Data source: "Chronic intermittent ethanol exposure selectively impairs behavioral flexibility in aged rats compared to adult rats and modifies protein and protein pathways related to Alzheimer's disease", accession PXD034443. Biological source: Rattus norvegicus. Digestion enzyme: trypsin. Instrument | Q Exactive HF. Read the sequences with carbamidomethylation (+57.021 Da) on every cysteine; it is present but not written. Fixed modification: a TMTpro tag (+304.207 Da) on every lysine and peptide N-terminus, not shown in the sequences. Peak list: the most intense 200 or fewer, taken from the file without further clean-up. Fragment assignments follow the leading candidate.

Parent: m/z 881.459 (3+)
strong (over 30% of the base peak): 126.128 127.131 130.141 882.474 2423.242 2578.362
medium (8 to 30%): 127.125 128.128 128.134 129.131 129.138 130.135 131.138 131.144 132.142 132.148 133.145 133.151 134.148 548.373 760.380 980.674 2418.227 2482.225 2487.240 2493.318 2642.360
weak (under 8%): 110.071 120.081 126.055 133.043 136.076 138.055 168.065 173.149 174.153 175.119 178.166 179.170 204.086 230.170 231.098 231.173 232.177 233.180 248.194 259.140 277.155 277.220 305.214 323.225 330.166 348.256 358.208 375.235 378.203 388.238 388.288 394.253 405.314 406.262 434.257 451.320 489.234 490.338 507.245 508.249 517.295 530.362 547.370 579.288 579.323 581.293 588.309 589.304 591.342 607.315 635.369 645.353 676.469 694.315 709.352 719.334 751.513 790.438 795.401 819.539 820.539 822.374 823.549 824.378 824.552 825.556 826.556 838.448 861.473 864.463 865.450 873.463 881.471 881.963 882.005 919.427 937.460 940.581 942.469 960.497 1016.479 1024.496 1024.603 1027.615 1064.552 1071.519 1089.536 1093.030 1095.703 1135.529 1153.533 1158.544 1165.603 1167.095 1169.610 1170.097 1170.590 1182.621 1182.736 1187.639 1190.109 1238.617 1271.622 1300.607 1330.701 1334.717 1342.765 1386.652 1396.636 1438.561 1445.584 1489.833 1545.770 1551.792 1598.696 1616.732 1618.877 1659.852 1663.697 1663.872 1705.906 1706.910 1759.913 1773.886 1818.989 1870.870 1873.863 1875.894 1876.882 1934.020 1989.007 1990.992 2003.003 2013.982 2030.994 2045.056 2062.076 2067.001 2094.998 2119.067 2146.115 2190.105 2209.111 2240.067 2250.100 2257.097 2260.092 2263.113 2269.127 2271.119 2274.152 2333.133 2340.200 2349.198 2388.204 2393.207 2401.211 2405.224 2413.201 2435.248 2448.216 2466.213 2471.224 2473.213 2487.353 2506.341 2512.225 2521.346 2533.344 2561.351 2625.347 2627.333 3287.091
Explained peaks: 120.081 (Imm-F); 126.128 (tag reporter); 127.125 (tag reporter); 127.131 (tag reporter); 128.128 (tag reporter); 128.134 (tag reporter); 129.131 (tag reporter); 129.138 (tag reporter); 130.135 (tag reporter); 130.141 (tag reporter); 131.138 (tag reporter); 131.144 (tag reporter); 132.142 (tag reporter); 132.148 (tag reporter); 133.043 (Imm-C(cam)); 133.145 (tag reporter); 133.151 (tag reporter); 134.148 (tag reporter); 305.214 (whole tag); 330.166 (int(LSE)); 406.262 (a1); 434.257 (b1); 451.320 (y1); 517.295 (b2-CH4SO); 530.362 (y2-H2O); 548.373 (y2); 581.293 (b2); 635.369 (int(SDK)); 645.353 (b3-CH4SO); 709.352 (b3); 760.380 (b4-CH4SO); 795.401 (int(CSDK)); 824.378 (b4); 873.463 (b5-CH4SO); 937.460 (b5); 960.497 (b6-CH4SO); 980.674 (y3); 1024.496 (b6); 1089.536 (b7-CH4SO); 1095.703 (y4); 1135.529 (b7-H2O); 1153.533 (b7); 1182.736 (y5); 1300.607 (b8); 1342.765 (y6); 1396.636 (b9-CH4SO); 1489.833 (y7); 1598.696 (b11-CH4SO); 1618.877 (y8); 1705.906 (y9); 1818.989 (y10); 1934.020 (y11); 2030.994 (b12-CH4SO); 2045.056 (y12-NH3); 2062.076 (y12); 2067.001 (a12); 2094.998 (b12); 2209.111 (y13); 2642.360 (prec)
Top hit: EM[+15.9949]QDLSEFCSDKPK [99%]
Monoisotopic mass: 2641.3549 Da | Share of listed intensity explained: 57% | Bonds covered: 13 of 13 | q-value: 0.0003 | Protein match: PAT complex subunit CCDC47 (Ccdc47, Q5U2X6) | Position in protein: 275-288 | Taxon: Rattus norvegicus | Precursor neutral mass: 2641.355 Da